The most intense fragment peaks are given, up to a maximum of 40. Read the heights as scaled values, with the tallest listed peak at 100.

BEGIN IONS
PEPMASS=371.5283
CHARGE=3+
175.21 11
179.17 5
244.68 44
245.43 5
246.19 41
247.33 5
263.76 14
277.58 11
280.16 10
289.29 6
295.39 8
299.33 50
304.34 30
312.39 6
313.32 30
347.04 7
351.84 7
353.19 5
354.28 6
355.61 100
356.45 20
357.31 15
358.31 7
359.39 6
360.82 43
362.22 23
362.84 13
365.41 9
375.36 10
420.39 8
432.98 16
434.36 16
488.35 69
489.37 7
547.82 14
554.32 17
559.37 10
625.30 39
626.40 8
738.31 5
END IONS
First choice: SSHEIALEAR
Confidence: 99%
Alternatives: -
Modifications: none
Precursor mass error: +0.8 ppm
Explained intensity: 53%
Bond coverage: 5 of 9
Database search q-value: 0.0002
Identified fragments:
mz,ion
175.21,y1
244.68,y4(2+)
246.19,y2
277.58,b5(2+)
280.16,y5(2+)
304.34,b6-H2O(2+)
313.32,b6(2+)
360.82,b7-H2O(2+)
375.36,y3
434.36,b8(2+)
488.35,y4
489.37,y4 M+1
554.32,b5
559.37,y5
625.30,b6
626.40,b6 M+1
738.31,b7

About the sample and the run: Species listed for the study: Bathymodiolus thermophilus and Bathymodiolus azoricus. Recorded for this sample: material: gill tissue. For digestion, trypsin was used. Low-resolution MS/MS; allow 0.5 m/z on fragment masses.